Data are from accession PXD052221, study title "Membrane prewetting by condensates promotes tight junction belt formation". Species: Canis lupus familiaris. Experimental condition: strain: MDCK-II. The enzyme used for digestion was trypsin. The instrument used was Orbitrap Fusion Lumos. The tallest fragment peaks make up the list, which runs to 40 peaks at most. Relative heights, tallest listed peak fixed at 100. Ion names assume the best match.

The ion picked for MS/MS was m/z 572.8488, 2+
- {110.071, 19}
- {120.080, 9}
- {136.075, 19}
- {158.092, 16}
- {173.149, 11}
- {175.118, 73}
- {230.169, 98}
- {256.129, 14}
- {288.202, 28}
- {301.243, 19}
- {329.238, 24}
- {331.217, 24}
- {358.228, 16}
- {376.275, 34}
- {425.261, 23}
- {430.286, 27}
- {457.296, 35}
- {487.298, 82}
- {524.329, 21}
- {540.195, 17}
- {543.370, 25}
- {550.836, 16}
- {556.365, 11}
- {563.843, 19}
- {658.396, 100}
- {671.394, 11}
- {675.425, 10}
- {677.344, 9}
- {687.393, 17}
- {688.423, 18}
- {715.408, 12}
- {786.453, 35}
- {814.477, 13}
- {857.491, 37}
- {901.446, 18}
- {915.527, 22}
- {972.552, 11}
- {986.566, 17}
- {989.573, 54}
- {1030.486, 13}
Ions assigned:
658.396,b4
230.169,intact tag
487.298,y4
175.118,y1
857.491,b6
786.453,b5
288.202,y2
430.286,b2
543.370,b3
331.217,b1
563.843,p-H2O++
158.092,y1-NH3
814.477,y7
715.408,y6
Potential peptides:
* (tmt)-TVLDQALR (confidence 99%)
Modifications: a TMT 6/10/11-plex tag on the N-terminus; Formula: C47[13C]4H90N13[15N]O15; Mass error: +1.4 ppm; Share of listed intensity explained: 55%; Bond coverage: 7 of 7; Observed mass: 1143.683 Da